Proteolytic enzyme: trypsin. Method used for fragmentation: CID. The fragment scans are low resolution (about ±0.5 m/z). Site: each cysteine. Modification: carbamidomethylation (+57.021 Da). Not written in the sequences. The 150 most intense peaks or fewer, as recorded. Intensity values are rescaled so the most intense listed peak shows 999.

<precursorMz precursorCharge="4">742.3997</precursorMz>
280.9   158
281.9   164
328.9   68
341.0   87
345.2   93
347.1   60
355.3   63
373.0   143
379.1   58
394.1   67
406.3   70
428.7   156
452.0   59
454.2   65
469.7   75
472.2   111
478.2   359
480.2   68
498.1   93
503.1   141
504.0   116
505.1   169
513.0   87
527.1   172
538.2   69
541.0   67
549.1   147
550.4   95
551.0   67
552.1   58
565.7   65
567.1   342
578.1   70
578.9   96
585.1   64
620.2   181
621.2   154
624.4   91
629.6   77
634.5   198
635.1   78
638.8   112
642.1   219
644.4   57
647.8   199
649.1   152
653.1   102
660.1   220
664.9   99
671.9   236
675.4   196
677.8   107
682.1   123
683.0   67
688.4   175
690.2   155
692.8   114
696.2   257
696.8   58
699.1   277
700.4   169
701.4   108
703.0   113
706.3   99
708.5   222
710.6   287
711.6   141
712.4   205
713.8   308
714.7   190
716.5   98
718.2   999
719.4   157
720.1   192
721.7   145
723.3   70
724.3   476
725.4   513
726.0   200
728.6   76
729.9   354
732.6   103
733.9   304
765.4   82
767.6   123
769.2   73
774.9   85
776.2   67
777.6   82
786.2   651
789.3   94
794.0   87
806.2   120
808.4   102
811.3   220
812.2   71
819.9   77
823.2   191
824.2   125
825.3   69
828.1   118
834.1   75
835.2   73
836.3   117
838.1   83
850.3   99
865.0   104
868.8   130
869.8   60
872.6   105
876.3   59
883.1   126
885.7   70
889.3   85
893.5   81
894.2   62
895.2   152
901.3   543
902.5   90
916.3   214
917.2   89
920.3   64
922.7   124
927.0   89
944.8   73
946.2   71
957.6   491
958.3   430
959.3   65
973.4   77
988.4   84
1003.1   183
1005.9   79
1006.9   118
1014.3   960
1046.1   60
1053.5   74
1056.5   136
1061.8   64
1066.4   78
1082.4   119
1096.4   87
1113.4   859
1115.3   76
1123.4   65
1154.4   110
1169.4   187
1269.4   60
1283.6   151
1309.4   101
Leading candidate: RPAS(ph)EPHVVPQAVKPAVIQAPSETHIK, probability 70%
Observed mass: 2965.570 Da
Ion assignments: y4 (498.1) | parent-H3PO4⁴⁺ (718.2) | y7 (811.3) | y7 isotope (812.2) | b17²⁺ (922.7) | y18²⁺ (957.6) | b9 (1053.5)